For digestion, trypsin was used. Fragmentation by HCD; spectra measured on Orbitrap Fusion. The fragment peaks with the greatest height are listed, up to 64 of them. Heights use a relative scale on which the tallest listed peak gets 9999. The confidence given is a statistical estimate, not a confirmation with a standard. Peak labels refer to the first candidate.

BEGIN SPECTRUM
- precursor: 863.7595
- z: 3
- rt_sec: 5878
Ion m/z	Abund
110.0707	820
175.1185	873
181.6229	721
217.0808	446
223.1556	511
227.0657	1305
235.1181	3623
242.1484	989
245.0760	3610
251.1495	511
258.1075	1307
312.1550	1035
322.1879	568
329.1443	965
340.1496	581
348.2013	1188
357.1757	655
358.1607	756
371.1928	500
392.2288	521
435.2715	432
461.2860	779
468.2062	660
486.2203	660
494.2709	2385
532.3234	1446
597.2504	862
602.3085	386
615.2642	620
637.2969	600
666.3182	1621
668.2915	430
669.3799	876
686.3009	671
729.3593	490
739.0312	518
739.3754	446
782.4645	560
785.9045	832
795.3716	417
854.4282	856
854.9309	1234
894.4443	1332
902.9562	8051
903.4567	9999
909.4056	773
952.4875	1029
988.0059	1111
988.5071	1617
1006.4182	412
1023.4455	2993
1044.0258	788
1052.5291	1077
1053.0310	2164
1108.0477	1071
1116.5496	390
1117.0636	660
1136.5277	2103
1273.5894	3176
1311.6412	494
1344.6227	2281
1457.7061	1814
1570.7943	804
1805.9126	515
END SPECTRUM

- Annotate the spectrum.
  903.4567 is y16++ isotope, 902.9562 is y16++, 235.1181 is internal-PH, 245.0760 is b2, 1273.5894 is y11, 1023.4455 is y9, 494.2709 is y4, 1344.6227 is y12, 1053.0310 is y19++ isotope, 1136.5277 is y10, 1457.7061 is y13, 666.3182 is y6, 988.5071 is y18++ isotope, 532.3234 is internal-PHLLA, 894.4443 is y16-NH3++, 258.1075 is internal-QE, 227.0657 is b2-H2O, 854.9309 is y15++ isotope, 348.2013 is internal-PHL, 988.0059 is y18++, 1052.5291 is y19++, 1108.0477 is y20-NH3++, 952.4875 is y17++, 242.1484 is internal-IQ, 329.1443 is internal-QEA, 669.3799 is internal-PHLLAH, 175.1185 is y1, 597.2504 is b5-H2O, 854.4282 is y15++, 785.9045 is y14++, 110.0707 is imm(H), 1570.7943 is y14, 1044.0258 is y19-NH3++, 461.2860 is internal-PHLL, 909.4056 is y8, 358.1607 is b3, 686.3009 is b6, 468.2062 is b4-H2O, 486.2203 is b4, 357.1757 is internal-DIQ, 615.2642 is b5, 637.2969 is y11++, 340.1496 is b3-H2O, 322.1879 is y2, 251.1495 is internal-HL, 223.1556 is internal-HL-CO, 371.1928 is internal-IQE, 729.3593 is y13++, 217.0808 is a2, 435.2715 is internal-HLLA, 668.2915 is b6-H2O, 795.3716 is y7, 1006.4182 is y9-NH3, 1116.5496 is y20++

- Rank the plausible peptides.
  * EDIQEAVPHLLAHINNEGDTAFR: 0.99

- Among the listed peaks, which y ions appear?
  y1, y2, y4, y6, y7, y8, y9, y10, y11, y12, y13, y14, y15, y16, y17, y18, y19 and y20.